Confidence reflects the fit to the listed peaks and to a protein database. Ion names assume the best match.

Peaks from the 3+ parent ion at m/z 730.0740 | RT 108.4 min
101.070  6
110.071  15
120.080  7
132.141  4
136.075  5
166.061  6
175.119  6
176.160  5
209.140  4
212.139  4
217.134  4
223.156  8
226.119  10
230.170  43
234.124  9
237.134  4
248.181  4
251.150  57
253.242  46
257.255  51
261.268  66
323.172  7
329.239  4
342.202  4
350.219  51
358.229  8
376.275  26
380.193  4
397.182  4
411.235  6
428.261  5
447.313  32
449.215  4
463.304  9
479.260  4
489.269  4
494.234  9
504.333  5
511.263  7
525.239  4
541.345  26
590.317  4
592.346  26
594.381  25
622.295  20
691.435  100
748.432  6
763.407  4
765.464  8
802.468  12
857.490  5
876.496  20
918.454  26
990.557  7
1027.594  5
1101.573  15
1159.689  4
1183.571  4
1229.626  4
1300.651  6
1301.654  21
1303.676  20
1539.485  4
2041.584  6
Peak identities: 101.070 imm(Q), 110.071 imm(H), 120.080 imm(F), 209.140 internal HV-CO, 223.156 a_2, 226.119 internal QP, 230.170 cleaved tag, 237.134 internal HV, 251.150 b_2, 323.172 internal QPP, 342.202 internal VIE, 350.219 b_3, 376.275 y_1, 380.193 internal GQPP, 397.182 internal PQGN, 447.313 y_2, 463.304 b_4, 479.260 internal HVIE, 494.234 internal PPQGN, 525.239 internal PQGNQ, 592.346 b_5, 594.381 y_3, 622.295 internal PPQGNQ, 691.435 y_4, 748.432 b_7, 802.468 y_5-NH3, 876.496 b_8, 990.557 y_7
Ranking:
1. LHVIEVGQPPQGNQPFAK[TMT6plex] | high
Mods: a TMT 6/10/11-plex tag on K18 | Chemical formula: C97[13C]4H159N26[15N]O27 | Theoretical neutral mass: 2187.2003 Da | Protein match: Clathrin heavy chain (MGAL_10B026917, A0A8B6GYC9) | Observed mass: 2187.200 Da

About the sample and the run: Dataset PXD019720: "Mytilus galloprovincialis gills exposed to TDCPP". Organism: Mytilus galloprovincialis. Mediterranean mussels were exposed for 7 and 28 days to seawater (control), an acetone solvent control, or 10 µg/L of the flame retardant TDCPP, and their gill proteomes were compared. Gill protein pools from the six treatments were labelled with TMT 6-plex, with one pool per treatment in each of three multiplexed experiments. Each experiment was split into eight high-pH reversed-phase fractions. Sample conditions: run type: fraction series; material: gills; mixed conditions: control, solvent control (acetone) and TDCPP 10 µg/L at 7 and 28 days; extract: high pH reversed-phase peptide fraction; fraction: fraction 5. Protease for the digest: trypsin. MS instrument: LTQ Orbitrap Elite.